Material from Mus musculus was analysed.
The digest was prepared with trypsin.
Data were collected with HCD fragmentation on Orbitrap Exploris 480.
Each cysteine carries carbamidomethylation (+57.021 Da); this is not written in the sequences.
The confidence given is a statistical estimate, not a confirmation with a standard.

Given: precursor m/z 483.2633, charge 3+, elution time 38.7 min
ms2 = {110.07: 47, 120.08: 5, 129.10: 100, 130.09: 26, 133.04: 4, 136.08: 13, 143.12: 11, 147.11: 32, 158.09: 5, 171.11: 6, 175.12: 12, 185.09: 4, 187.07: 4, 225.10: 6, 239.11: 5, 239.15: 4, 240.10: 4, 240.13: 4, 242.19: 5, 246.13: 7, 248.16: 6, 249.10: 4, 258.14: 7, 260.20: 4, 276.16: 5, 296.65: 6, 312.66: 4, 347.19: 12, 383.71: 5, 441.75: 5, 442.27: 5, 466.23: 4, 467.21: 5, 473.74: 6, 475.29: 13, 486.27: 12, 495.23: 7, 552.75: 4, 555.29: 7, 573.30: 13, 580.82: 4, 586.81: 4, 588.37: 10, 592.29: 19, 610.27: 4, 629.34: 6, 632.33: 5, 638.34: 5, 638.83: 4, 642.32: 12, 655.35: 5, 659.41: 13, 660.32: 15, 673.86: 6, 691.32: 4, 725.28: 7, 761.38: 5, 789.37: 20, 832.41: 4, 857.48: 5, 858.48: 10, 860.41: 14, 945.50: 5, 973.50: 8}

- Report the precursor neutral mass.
  1446.768 Da, from (m/z − 1.00728) × 3.

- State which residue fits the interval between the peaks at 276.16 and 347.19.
  The step is 71.03; alanine (A) has residue mass 71.04 and matches it.

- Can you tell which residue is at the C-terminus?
  K, that is, lysine.

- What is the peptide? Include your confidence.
  VRTESSEALKAEK 99%

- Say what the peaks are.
  120.08  b2-NH3^2+
129.10  y1-H2O
130.09  y1-NH3
147.11  y1
239.15  b2-NH3
258.14  y2-H2O
276.16  y2
347.19  y3
442.27  int. EALK
475.29  y4
486.27  b4
555.29  b5-H2O
573.30  b5
586.81  b11^2+
588.37  y5
642.32  b6-H2O
659.41  y6
761.38  a7
789.37  b7
832.41  a8
857.48  y8-H2O
860.41  b8
945.50  a9
973.50  b9

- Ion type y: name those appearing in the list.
  y1, y2, y3, y4, y5 and y6.